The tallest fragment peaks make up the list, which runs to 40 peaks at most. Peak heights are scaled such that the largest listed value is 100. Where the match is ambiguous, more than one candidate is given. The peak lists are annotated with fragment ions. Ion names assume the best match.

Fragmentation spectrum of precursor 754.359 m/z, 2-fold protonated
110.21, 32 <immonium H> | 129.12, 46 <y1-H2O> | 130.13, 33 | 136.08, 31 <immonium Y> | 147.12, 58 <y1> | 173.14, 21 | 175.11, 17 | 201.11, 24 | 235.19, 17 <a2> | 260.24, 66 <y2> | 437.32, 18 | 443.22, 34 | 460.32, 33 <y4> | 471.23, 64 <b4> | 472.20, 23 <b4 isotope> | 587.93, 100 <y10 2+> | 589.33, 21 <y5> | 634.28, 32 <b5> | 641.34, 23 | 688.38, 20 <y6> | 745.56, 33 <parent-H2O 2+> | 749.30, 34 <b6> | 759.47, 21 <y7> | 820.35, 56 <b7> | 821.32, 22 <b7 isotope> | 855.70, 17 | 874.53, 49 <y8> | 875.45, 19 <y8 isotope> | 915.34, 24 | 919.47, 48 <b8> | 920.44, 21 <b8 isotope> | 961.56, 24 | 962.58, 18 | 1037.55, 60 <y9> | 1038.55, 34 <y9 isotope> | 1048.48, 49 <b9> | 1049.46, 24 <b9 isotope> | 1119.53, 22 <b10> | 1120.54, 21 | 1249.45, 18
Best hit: (fo)-FSAHYDAVEAELK (55%) / FS(fo)AHYDAVEAELK (20%)
Positional isomers that this scan does not fully resolve.
Precursor neutral mass: 1506.703 Da

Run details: Taxonomy: Homo sapiens. Experimental condition: strain: HEK-293T/17; material: cells, whole-cell extract; extract: streptavidin affinity purification, on-bead tryptic digest. Proteins were proteolysed with trypsin. The spectra come from Orbitrap Fusion, and fragmentation was by HCD. Low-resolution MS/MS; allow 0.5 m/z on fragment masses.